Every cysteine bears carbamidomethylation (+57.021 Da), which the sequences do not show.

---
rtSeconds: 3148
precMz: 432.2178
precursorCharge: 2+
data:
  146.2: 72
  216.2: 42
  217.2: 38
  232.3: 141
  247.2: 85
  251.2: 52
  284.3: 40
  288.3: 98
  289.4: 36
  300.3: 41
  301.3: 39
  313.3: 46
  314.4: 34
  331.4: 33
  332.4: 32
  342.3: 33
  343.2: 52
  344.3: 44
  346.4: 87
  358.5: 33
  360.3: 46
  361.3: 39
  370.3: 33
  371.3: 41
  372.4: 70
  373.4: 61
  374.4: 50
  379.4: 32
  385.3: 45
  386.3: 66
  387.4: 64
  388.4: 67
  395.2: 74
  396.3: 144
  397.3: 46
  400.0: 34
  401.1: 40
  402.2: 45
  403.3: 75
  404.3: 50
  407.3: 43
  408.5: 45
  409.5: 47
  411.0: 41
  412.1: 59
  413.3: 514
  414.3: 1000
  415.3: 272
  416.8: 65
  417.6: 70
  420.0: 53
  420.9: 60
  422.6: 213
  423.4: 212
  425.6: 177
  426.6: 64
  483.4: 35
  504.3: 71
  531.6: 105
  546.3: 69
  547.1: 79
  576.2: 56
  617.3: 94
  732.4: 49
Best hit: MDITDIR (confidence 90%)
PTMs: none
Formula: C35H62N10O13S
Intensity explained: 12%
Organism: Borreliella burgdorferi
Measured neutral mass: 862.421 Da
Assignments:
* 247.2 = b2
* 288.3 = y2
* 342.3 = b3-H2O
* 360.3 = b3
* 386.3 = y3-NH3
* 403.3 = y3
* 504.3 = y4
* 576.2 = b5
* 617.3 = y5
* 732.4 = y6

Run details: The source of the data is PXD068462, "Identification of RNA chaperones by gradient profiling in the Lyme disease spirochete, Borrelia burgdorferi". Source species: Borreliella burgdorferi. Sample conditions: run type: fraction series; strain: B31-5A4; material: cell lysate; medium: BSK-II medium; extract: glycerol gradient 10-40% fraction; fraction: fraction 1. Digestion of the proteins employed trypsin. Data were collected with CID fragmentation on LTQ Orbitrap Velos. Fragment m/z values are accurate only to about 0.5.